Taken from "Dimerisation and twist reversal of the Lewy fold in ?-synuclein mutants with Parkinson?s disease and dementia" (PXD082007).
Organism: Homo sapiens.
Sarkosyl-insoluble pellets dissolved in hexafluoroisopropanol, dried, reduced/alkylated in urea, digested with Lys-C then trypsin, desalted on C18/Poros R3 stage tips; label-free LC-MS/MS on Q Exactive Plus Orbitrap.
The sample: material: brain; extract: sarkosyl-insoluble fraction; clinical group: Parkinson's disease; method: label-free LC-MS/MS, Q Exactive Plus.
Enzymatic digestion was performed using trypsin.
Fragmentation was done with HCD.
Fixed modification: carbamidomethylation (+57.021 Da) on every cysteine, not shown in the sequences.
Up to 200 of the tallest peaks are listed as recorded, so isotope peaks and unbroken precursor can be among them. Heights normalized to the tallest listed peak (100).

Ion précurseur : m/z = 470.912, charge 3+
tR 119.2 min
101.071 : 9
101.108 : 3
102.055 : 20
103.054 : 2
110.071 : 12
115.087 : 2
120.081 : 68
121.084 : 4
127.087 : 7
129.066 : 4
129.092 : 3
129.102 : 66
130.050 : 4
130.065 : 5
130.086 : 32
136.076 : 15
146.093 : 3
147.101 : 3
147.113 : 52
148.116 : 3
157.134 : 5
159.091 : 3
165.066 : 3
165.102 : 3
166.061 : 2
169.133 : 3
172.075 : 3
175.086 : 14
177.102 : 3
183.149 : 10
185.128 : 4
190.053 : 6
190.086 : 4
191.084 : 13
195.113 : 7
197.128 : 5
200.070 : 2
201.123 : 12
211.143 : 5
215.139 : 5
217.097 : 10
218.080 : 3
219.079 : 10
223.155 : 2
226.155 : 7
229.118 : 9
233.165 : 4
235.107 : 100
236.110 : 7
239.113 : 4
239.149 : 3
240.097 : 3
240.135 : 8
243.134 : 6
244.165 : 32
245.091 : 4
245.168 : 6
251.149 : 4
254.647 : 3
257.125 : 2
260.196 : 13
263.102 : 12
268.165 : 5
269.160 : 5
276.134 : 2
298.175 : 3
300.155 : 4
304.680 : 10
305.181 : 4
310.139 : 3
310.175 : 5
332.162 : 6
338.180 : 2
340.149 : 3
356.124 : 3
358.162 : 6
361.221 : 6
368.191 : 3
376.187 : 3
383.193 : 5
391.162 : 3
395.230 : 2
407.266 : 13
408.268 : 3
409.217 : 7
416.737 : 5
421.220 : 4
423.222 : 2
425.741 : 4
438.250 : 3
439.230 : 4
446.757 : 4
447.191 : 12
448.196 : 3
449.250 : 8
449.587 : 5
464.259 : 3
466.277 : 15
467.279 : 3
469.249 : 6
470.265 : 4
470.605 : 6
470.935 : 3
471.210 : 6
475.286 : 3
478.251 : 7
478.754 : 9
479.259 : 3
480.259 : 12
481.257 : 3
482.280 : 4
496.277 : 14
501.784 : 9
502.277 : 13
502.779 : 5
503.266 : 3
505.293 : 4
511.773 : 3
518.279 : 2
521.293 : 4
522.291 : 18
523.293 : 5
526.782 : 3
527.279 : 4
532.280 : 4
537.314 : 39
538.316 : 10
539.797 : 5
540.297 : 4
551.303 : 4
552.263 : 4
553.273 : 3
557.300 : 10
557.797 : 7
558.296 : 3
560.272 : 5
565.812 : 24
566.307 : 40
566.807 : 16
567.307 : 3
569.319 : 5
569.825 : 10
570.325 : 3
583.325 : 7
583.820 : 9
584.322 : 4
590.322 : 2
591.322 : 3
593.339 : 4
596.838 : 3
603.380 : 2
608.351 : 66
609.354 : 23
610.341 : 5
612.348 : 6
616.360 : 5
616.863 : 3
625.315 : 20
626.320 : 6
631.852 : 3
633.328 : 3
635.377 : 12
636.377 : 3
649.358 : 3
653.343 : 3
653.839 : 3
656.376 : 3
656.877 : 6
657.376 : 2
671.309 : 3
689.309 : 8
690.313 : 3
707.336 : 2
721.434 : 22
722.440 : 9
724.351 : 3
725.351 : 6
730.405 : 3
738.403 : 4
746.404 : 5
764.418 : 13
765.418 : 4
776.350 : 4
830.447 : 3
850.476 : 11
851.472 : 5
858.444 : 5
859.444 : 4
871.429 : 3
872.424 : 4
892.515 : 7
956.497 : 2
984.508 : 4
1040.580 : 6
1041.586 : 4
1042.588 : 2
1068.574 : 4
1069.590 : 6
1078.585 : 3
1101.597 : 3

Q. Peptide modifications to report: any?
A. No, none.

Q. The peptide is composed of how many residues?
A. Residues: 11.

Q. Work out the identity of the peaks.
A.
147.113 y1 +K
260.196 y2 +I
407.266 y3 +F
522.291 y4 +D
635.377 y5 +L
764.418 y6 +E
892.515 y7 +K
446.757 y7^2
263.102 b2 +DF
391.162 b3 +Q
776.350 b6 +QKE
129.102 y1-18
130.086 y1-17
746.404 y6-18
438.250 y7-17^2
501.784 y8-18^2
502.277 y8-17^2
565.812 y9-18^2
566.307 y9-17^2
245.091 b2-18
871.429 b7-18
872.424 b7-17
235.107 a2
340.149 internal-ELD-18
358.162 internal-ELD
376.187 internal-LDF
101.071 imm. Q
101.108 imm. K
102.055 imm. E
120.081 imm. F
121.084 imm. F 13C
148.116 y1 13C
236.110 a2 13C
408.268 y3 13C
502.779 y8-17^2 13C
523.293 y4 13C
566.807 y9-17^2 13C
567.307 y9-17^2 13C2
636.377 y5 13C
765.418 y6 13C

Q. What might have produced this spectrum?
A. DFQQKELDFIK
Match probability: 99%
Alternatives: nothing close
Further peaks fit a co-eluting peptide: M(+15.99)ALDIEIAAYRK (3+, m/z 470.59): b2 219.079, b3 332.162, b4 447.191, y3 466.277, y4 537.314, b5 560.272, y5 608.351, y6 721.434, y7 850.476, y9 1078.585